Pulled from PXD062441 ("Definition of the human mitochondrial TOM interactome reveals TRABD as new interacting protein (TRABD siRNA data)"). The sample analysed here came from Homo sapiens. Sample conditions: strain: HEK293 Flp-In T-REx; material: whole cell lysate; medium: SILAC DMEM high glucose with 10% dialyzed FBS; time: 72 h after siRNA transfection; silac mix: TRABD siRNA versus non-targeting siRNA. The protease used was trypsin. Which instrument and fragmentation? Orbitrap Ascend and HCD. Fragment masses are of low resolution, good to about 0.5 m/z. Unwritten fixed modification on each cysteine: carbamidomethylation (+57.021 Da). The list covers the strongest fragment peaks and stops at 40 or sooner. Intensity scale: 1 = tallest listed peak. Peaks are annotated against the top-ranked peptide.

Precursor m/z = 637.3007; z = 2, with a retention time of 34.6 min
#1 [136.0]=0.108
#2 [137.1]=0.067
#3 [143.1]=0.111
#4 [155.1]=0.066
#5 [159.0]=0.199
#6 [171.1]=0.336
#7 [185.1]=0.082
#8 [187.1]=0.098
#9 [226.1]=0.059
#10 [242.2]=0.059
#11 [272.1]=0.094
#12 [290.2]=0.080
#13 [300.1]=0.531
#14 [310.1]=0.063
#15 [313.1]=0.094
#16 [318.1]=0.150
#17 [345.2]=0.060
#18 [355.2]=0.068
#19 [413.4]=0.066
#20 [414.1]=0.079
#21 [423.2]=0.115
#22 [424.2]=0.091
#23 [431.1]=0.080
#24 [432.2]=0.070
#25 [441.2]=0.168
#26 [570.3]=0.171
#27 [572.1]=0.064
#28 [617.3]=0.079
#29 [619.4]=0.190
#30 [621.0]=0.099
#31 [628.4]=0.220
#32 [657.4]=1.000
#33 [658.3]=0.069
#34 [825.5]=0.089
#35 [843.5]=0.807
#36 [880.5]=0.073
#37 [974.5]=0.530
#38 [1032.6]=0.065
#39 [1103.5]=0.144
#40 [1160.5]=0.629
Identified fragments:
| m/z | ion |
|---|---|
| 155.1 | y1 |
| 226.1 | y2 |
| 313.1 | y3 |
| 441.2 | y4 |
| 570.3 | y5 |
| 657.4 | y6 |
| 843.5 | y7 |
| 974.5 | y8 |
| 1103.5 | y9 |
| 1160.5 | y10 |
| 171.1 | b2 |
| 300.1 | b3 |
| 431.1 | b4 |
| 617.3 | b5 |
| 423.2 | y4-H2O |
| 143.1 | a2 |
| 272.1 | a3 |
| 628.4 | prec-H2O^2+ |
| 159.0 | Imm-W |
| 658.3 | y6 isotope |
Top candidate: LGEMWSEQSAK[Label:13C(6)15N(2)]
Estimated confidence: 0.99
PTMs: a heavy SILAC label on K11 | Precursor error: -2.5 ppm | Cleavages seen: 10 of 10 | Protein: High mobility group protein B2 (HMGB2, P26583) | Location: 129-139 | Species: Homo sapiens | Observed mass: 1272.587 Da | Order not fixed by the main ion series: none